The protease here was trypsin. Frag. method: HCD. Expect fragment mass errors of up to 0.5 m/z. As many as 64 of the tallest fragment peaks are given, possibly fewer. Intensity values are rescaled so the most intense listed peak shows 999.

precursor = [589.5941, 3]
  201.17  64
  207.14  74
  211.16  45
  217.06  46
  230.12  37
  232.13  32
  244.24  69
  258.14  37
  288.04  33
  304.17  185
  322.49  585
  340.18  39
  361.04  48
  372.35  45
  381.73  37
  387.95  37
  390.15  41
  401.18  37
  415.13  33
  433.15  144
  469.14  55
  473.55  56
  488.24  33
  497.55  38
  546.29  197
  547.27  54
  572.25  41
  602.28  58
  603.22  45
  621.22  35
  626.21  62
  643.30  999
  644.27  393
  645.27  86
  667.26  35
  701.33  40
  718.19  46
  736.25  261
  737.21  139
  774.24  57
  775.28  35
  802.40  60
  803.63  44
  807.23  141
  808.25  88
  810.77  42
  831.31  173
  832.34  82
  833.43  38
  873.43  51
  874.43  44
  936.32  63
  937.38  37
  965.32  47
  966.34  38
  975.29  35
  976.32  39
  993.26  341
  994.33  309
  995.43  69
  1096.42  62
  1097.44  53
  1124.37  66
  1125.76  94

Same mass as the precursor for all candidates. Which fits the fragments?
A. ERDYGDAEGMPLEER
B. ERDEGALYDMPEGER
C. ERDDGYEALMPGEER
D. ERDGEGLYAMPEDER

Candidate A. b and y ions matched in the spectrum: 20 for A, 6 for B, 12 for C and 6 for D.

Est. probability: 0.99
Annotation: 643.30 y5, 322.49 y5++, 644.27 y5 13C, 993.26 b9, 736.25 b6, 546.29 y4, 304.17 y2, 831.31 y7, 433.15 y3, 807.23 b7, 737.21 b6 13C, 808.25 b7 13C, 832.34 y7 13C, 1124.37 b10, 936.32 b8, 774.24 y6, 547.27 y4 13C, 217.06 y3++, 718.19 b6-H2O, 976.32 b9-NH3, 937.38 b8 13C, 401.18 b3, 258.14 a2, 621.22 b5, 775.28 y6 13C, 975.29 b9-H2O, 415.13 y3-H2O